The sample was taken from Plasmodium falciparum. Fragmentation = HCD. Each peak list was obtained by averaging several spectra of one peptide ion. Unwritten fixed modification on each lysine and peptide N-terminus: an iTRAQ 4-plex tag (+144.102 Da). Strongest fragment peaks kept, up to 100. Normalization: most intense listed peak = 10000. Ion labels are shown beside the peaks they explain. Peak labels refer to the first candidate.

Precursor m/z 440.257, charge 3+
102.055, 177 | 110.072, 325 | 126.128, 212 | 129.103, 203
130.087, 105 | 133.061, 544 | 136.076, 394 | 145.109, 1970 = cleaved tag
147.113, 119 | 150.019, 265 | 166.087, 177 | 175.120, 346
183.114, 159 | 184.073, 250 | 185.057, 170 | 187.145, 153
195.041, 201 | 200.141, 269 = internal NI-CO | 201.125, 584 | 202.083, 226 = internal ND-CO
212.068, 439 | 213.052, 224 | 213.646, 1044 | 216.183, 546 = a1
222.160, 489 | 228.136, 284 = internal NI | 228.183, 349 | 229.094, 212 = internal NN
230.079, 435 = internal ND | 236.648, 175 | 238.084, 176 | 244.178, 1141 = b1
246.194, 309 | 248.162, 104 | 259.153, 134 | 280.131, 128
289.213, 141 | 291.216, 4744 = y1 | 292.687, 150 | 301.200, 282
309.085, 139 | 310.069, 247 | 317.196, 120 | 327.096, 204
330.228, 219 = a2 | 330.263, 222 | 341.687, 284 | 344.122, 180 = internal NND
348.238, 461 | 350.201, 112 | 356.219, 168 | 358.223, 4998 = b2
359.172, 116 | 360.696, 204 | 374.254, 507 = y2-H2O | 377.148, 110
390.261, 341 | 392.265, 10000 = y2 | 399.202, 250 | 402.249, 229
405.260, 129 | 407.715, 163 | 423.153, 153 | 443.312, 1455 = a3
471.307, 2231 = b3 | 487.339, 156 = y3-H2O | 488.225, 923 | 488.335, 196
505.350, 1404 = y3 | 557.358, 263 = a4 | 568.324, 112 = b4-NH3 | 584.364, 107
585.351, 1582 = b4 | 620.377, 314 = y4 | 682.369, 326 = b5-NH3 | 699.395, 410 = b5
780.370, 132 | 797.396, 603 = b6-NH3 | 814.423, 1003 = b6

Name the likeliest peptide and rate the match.
VNINNDITK, very high, 99%

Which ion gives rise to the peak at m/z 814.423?
The ion b6 gives the peak at m/z 814.423; it corresponds to the first 6 residues (VNINND), charge 1+.

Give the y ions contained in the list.
y1, y2, y3 and y4.

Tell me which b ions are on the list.
b1, b2, b3, b4, b5 and b6.